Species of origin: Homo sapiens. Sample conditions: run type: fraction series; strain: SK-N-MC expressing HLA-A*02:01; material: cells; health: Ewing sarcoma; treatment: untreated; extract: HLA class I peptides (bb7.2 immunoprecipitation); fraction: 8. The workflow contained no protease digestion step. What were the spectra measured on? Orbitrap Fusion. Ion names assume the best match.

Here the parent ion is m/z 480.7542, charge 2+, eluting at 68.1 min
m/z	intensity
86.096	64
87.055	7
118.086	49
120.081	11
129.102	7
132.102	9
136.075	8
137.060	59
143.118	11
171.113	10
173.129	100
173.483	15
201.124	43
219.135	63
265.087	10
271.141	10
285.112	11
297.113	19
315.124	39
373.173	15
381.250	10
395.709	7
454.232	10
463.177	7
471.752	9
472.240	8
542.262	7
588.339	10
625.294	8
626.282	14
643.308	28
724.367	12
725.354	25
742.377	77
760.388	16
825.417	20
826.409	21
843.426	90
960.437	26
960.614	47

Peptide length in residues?
10 residues.

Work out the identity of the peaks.
173.129: a2; 843.426: b9; 742.377: b8; 86.096: L/I immonium; 219.135: y2; 118.086: y1; 201.124: b2; 643.308: b7; 725.354: b8-17; 825.417: b9-18; 760.388: y8; 373.173: b4; 626.282: b7-17; 724.367: b8-18; 143.118: int. LG-28; 171.113: int. LG; 454.232: b5-18; 271.141: int. VGN; 588.339: y6; 471.752: parent-18^2+; 625.294: b7-18; 472.240: b5; 87.055: N immonium

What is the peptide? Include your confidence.
* SLGDVGNVTV (0.99)

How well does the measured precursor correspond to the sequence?
Expected m/z 480.7535; deviation +1.5 ppm.

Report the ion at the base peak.
Ion a2 is the peak at m/z 173.129: the first 2 residues (SL), charge 1+, minus CO.

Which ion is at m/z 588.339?
The peak at m/z 588.339 comes from y6, that is, the last 6 residues (VGNVTV), charge 1+.

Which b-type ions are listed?
b2, b4, b5, b7, b8 and b9.